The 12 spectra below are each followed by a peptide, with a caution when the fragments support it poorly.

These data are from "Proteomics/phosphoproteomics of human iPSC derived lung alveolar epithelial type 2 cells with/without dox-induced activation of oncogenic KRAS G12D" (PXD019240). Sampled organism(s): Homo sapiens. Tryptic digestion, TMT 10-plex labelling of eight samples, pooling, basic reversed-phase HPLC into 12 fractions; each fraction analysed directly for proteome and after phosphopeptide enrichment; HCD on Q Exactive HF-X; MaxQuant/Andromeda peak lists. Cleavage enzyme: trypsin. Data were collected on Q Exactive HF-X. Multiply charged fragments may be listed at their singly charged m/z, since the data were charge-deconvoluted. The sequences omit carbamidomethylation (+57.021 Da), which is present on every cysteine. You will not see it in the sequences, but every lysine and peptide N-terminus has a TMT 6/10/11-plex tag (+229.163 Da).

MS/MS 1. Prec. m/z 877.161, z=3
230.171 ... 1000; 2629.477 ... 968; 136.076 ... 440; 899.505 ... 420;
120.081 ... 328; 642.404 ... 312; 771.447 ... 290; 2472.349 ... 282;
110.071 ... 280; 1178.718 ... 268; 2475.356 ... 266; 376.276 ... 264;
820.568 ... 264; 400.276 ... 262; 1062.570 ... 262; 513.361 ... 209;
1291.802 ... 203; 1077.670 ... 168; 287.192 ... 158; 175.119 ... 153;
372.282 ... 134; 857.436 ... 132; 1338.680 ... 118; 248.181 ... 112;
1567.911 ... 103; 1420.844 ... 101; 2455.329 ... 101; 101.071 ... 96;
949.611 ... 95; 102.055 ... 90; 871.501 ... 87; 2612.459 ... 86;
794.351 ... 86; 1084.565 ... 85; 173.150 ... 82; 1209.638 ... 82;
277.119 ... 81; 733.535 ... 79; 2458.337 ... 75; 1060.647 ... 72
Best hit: GLLEEQYFELTQESKK, high, 99%
Modifications: only the fixed ones | Theoretical neutral mass: 2628.4619 Da | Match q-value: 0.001
Marked peaks: cleaved tag (230.171), precursor (2629.477), imm(Y) (136.076), b6 (899.505), imm(F) (120.081), b4 (642.404), b5 (771.447), y6 (1178.718), y1 (376.276), y3 (820.568), b2 (400.276), b7 (1062.570), b3 (513.361), y7 (1291.802), y5 (1077.670), b1 (287.192), a2 (372.282), b9 (1338.680), y9 (1567.911), y8 (1420.844), imm(Q) (101.071), y4 (949.611), imm(E) (102.055), b8 (1209.638), internal-FE (277.119), y2 (733.535), y5-NH3 (1060.647)

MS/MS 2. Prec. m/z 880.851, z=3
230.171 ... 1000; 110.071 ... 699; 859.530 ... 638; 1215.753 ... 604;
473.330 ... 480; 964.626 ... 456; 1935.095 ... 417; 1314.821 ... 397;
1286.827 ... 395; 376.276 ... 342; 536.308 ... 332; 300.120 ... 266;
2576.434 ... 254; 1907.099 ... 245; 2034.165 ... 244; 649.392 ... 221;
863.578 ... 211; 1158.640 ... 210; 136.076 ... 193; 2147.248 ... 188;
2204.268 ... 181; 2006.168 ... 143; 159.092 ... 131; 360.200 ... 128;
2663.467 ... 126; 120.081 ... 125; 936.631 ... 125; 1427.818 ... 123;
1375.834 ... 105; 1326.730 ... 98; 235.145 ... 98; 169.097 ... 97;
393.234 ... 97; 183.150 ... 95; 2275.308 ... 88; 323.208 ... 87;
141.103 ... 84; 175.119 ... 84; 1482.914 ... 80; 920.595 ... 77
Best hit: YIKTPPGVPAPSDPLLCK, high, 99%
Modifications: only the fixed ones | Theoretical neutral mass: 2639.5329 Da | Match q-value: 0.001
Marked peaks: cleaved tag (230.171), y5 (859.530), b7 (1215.753), b4 (964.626), b8 (1314.821), a8 (1286.827), y1 (376.276), y2 (536.308), internal-PSD (300.120), y3 (649.392), b3 (863.578), y8 (1158.640), imm(Y) (136.076), a4 (936.631), y10 (1326.730), b1 (393.234), b10 (1482.914)

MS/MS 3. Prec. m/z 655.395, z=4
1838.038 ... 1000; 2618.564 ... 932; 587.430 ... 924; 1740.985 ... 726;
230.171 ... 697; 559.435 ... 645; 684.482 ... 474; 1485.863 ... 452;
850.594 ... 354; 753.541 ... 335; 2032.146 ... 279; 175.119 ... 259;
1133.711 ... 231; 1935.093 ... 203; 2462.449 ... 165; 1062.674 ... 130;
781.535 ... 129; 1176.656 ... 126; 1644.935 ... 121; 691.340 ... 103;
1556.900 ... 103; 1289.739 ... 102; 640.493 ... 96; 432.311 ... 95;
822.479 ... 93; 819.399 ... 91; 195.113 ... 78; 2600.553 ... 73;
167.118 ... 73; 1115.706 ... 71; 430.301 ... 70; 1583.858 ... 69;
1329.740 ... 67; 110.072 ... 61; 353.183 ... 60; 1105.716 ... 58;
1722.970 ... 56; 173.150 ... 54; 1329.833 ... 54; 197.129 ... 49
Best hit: KPPPPSAPVIKQGAGTTER, high, 99%
Modifications: only the fixed ones | Theoretical neutral mass: 2617.5524 Da | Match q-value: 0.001
Marked peaks: y16 (1838.038), precursor (2618.564), b1 (587.430), y15 (1740.985), cleaved tag (230.171), a1 (559.435), b2 (684.482), y12 (1485.863), a3 (753.541), y18 (2032.146), y1 (175.119), b7 (1133.711), y17 (1935.093), b6 (1062.674), b3 (781.535), y9 (1176.656), y7 (691.340), y13 (1556.900), y10 (1289.739), y8 (819.399), internal-PP (195.113), internal-PP-CO (167.118), b7-H2O (1115.706), internal-PPSA (353.183), a7 (1105.716), y15-H2O (1722.970), b9 (1329.833), internal-PV (197.129)

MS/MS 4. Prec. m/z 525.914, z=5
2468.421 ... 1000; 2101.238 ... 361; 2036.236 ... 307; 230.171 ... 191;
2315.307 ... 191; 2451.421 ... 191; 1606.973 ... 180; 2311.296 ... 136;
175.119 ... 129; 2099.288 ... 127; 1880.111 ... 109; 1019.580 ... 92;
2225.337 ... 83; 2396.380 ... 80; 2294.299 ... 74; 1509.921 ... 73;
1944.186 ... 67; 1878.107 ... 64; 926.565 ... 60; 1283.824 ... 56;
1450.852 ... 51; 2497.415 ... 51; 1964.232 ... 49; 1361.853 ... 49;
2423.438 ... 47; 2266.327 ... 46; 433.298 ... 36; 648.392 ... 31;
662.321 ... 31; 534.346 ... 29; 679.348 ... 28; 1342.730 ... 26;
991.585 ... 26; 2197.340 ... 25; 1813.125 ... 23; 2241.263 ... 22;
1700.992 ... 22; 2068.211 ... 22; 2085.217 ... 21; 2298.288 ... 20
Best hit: ESSEKPPEKPAKPER, high, 99%
Modifications: only the fixed ones | Theoretical neutral mass: 2624.5309 Da | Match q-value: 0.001
Marked peaks: cleaved tag (230.171), b14 (2451.421), y10 (1606.973), y1 (175.119), b5 (1019.580), b12 (2225.337), y9 (1509.921), y6 (926.565), y7 (1283.824), y11 (1964.232), a14 (2423.438), b4 (662.321), b8 (1342.730), a5 (991.585), a12 (2197.340)

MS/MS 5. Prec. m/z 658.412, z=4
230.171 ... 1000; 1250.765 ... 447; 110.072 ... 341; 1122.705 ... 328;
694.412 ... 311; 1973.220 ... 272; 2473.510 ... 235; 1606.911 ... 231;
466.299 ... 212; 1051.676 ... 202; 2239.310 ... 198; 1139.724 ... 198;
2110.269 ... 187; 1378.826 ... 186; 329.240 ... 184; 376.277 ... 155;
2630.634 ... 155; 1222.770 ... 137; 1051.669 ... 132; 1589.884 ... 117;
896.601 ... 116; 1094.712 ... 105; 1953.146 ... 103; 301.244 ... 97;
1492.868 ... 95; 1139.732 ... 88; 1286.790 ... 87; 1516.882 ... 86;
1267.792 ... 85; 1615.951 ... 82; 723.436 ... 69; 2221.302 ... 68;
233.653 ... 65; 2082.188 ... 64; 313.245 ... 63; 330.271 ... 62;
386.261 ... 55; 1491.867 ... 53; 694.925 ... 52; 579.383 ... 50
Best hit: ADLSGITKEQPLKVSK, low, 60%
Marked peaks: cleaved tag (230.171), y1 (376.277), precursor (2630.634), y13++ (1051.669), b14+++ (723.436)

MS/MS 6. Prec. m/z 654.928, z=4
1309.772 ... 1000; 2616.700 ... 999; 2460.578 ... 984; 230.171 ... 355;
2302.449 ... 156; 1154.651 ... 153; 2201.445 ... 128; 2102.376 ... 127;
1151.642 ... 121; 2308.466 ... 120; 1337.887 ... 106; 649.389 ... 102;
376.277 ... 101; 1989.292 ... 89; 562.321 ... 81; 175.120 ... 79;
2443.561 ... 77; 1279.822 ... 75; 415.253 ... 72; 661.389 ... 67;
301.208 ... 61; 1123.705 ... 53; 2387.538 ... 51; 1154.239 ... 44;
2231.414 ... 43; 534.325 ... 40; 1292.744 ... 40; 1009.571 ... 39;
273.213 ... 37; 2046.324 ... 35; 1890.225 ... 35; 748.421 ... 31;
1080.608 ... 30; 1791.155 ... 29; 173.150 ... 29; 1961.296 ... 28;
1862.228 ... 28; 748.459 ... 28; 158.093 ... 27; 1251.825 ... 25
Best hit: GKFMKPGKVVLVLAGR, fairly high, 90%
Modifications: only the fixed ones | Theoretical neutral mass: 2615.6848 Da | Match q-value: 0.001
Marked peaks: precursor (2616.700), cleaved tag (230.171), b12 (2201.445), b11 (2102.376), y11 (1337.887), b10 (1989.292), y1 (175.120), b5 (1279.822), b9 (1890.225), b8 (1791.155), a10 (1961.296), a9 (1862.228), y1-NH3 (158.093), a5 (1251.825)

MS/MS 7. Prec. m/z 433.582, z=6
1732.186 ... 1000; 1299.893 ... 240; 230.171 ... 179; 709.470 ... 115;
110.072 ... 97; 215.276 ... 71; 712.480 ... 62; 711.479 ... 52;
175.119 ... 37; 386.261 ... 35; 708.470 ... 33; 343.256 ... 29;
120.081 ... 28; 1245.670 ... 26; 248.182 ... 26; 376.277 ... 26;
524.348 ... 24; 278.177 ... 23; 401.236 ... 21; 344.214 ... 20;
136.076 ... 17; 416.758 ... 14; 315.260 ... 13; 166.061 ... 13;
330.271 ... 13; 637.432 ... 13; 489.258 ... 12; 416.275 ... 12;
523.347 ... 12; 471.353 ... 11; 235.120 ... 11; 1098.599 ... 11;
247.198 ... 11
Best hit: NGM(+15.99)VLKPHFHKDWQR, fairly high, 90%
Modifications: oxidation on M3 | Theoretical neutral mass: 2595.4465 Da | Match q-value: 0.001
Marked peaks: cleaved tag (230.171), imm(H) (110.072), y1 (175.119), imm(F) (120.081), y7 (1245.670), b2 (401.236), b1 (344.214), y3 (489.258), y6 (1098.599)

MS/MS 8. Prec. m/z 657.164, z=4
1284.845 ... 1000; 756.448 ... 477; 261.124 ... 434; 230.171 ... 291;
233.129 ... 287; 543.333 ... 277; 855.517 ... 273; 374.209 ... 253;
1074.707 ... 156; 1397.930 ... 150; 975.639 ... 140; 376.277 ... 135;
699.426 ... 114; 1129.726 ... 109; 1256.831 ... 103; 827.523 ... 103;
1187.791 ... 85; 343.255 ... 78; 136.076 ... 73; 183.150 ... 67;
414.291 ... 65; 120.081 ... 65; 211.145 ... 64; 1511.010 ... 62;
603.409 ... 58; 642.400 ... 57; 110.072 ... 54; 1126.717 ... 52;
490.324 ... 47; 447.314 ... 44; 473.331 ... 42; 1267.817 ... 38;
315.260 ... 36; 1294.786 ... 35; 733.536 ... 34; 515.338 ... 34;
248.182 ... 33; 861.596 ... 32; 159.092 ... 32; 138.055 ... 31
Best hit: IAEVGGVPYLLPLVNQKK, high, 99%
Modifications: only the fixed ones | Theoretical neutral mass: 2624.6238 Da | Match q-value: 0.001
Marked peaks: y7 (1284.845), b6 (756.448), internal-PY (261.124), cleaved tag (230.171), internal-PY-CO (233.129), b3 (543.333), b7 (855.517), internal-PYL (374.209), y5 (1074.707), y8 (1397.930), y4 (975.639), y1 (376.277), b5 (699.426), a7 (827.523), y6 (1187.791), b1 (343.255), imm(Y) (136.076), internal-LP-CO (183.150), b2 (414.291), internal-LP (211.145), y9 (1511.010), b4 (642.400), y7-NH3 (1267.817), a1 (315.260), y2 (733.536), a3 (515.338), y3 (861.596)

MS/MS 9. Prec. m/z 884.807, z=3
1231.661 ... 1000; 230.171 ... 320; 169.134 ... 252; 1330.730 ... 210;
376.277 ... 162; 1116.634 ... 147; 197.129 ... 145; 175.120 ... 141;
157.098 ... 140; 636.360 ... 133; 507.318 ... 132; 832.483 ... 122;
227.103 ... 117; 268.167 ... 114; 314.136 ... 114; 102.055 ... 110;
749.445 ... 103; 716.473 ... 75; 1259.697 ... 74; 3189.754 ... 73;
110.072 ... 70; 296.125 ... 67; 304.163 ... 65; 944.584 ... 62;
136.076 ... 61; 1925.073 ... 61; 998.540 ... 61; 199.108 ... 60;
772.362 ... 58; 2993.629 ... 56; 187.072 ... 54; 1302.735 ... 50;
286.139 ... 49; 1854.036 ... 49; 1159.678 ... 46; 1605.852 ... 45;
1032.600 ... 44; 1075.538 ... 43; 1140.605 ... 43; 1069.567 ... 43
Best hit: KEVEGDDVPESIM(+15.99)LEMK, high, 99%
Modifications: oxidation on M13 | Theoretical neutral mass: 2651.4006 Da | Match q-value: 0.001
Marked peaks: b7 (1231.661), cleaved tag (230.171), internal-VP-CO (169.134), b8 (1330.730), y1 (376.277), b6 (1116.634), internal-VP (197.129), y3 (636.360), y2 (507.318), y5-CH4SO (832.483), internal-PE (227.103), internal-PES (314.136), imm(E) (102.055), y4 (749.445), b2 (716.473), internal-PES-H2O (296.125), b4 (944.584), internal-PE-CO (199.108), internal-EG (187.072), a8 (1302.735), internal-VEG (286.139), y7-CH4SO (1032.600)

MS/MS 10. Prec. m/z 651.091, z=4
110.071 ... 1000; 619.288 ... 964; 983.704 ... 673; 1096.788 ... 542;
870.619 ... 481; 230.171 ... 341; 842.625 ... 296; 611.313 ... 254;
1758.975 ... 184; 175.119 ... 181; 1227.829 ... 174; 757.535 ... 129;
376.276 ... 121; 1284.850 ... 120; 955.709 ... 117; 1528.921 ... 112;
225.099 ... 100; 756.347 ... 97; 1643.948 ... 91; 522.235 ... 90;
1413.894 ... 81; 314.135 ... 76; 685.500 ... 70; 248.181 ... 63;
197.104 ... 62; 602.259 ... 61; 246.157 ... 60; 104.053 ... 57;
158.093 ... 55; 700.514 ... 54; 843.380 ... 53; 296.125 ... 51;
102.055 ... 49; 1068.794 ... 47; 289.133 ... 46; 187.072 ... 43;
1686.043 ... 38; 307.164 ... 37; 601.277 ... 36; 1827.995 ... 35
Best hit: LKGIIIMGEDDDSHPSEMR, high, 99%
Modifications: only the fixed ones | Theoretical neutral mass: 2600.3344 Da | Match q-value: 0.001
Marked peaks: imm(H) (110.071), y5 (619.288), b5 (983.704), b6 (1096.788), b4 (870.619), cleaved tag (230.171), a4 (842.625), b12 (1758.975), y1 (175.119), b7 (1227.829), b3 (757.535), b8 (1284.850), a5 (955.709), b10 (1528.921), internal-SH (225.099), y6 (756.347), b11 (1643.948), y4 (522.235), b9 (1413.894), internal-PSE (314.135), internal-SH-CO (197.104), y5-NH3 (602.259), imm(M) (104.053), y1-NH3 (158.093), b2 (700.514), y7 (843.380), internal-PSE-H2O (296.125), imm(E) (102.055), a6 (1068.794), y2-NH3 (289.133), internal-GE (187.072), y5-H2O (601.277), b13-H2O (1827.995)

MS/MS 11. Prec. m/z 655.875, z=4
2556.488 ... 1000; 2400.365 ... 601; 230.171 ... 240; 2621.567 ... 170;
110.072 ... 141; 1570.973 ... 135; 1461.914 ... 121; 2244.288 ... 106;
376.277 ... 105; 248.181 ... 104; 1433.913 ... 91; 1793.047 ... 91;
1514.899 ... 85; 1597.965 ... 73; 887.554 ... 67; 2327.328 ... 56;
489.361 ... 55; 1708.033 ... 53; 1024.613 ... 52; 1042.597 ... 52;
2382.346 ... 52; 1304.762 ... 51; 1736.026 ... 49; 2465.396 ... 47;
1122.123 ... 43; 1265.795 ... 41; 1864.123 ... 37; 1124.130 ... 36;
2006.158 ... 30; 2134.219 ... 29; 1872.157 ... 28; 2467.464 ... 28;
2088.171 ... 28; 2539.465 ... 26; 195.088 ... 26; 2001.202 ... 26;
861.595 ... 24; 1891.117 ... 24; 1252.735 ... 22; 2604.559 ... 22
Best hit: M(+15.99)GGEEKPIGAGEEKQK, fairly high, 90%
Modifications: oxidation on M1 | Theoretical neutral mass: 2619.4713 Da | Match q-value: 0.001
Marked peaks: cleaved tag (230.171), y15 (2244.288), y1 (376.277), y10 (1514.899), b6-CH4SO (1042.597), y8 (1304.762), y11 (1872.157), y12 (2001.202), y3 (861.595), b8-CH4SO (1252.735)

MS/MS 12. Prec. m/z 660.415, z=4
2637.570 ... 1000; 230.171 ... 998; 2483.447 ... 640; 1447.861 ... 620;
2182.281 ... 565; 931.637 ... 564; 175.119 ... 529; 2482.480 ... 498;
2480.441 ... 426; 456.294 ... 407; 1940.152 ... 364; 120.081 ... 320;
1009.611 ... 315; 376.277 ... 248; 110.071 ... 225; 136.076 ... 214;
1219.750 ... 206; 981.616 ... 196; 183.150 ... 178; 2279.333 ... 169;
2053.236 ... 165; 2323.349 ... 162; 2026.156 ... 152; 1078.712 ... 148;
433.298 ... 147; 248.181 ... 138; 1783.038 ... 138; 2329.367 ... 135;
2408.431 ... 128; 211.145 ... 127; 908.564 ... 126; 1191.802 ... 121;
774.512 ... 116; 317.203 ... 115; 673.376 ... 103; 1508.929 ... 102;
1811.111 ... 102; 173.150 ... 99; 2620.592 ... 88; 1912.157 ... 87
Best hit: SKFSTPILDLFPTKK, high, 99%
Modifications: only the fixed ones | Theoretical neutral mass: 2637.6281 Da | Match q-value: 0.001
Marked peaks: cleaved tag (230.171), b9 (1447.861), y4 (931.637), imm(F) (120.081), b5 (1009.611), y1 (376.277), b7 (1219.750), a5 (981.616), y5 (1078.712), b4 (908.564), b1 (317.203)